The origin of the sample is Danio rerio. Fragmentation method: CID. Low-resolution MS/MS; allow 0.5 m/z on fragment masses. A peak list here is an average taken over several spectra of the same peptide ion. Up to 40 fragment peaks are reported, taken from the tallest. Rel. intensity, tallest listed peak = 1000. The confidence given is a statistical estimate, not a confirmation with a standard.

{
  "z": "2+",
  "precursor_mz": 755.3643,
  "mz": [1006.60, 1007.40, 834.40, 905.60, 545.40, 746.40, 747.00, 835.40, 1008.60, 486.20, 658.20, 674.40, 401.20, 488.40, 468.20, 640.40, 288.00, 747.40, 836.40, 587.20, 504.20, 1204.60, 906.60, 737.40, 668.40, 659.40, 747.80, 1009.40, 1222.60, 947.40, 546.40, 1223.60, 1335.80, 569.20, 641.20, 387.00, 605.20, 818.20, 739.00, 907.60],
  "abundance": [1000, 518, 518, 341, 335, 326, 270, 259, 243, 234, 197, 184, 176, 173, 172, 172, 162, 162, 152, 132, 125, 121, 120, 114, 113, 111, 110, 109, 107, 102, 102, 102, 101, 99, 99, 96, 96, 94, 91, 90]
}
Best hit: SSETVTAC(+57.02)EGSILR
Match confidence: very high
Alternative assignments: none close
Mods: carbamidomethylation on C8; Molecular formula: C60H104N18O25S; Calculated monoisotopic mass: 1508.7141 Da
Fragment assignments:
| m/z | ion |
|---|---|
| 288.00 | y2 |
| 387.00 | b4-H2O |
| 401.20 | y3 |
| 486.20 | b5-H2O |
| 488.40 | y4 |
| 504.20 | b5 |
| 545.40 | y5 |
| 546.40 | y5 M+1 |
| 587.20 | b6-H2O |
| 605.20 | b6 |
| 658.20 | b7-H2O |
| 668.40 | y12^2 |
| 674.40 | y6 |
| 746.40 | prec-H2O^2 |
| 834.40 | y7 |
| 835.40 | y7 M+1 |
| 905.60 | y8 |
| 906.60 | y8 M+1 |
| 947.40 | b9-H2O |
| 1006.60 | y9 |
| 1007.40 | y9 M+1 |
| 1204.60 | b12-H2O |
| 1222.60 | b12 |
| 1223.60 | b12 M+1 |
| 1335.80 | y12 or b13 |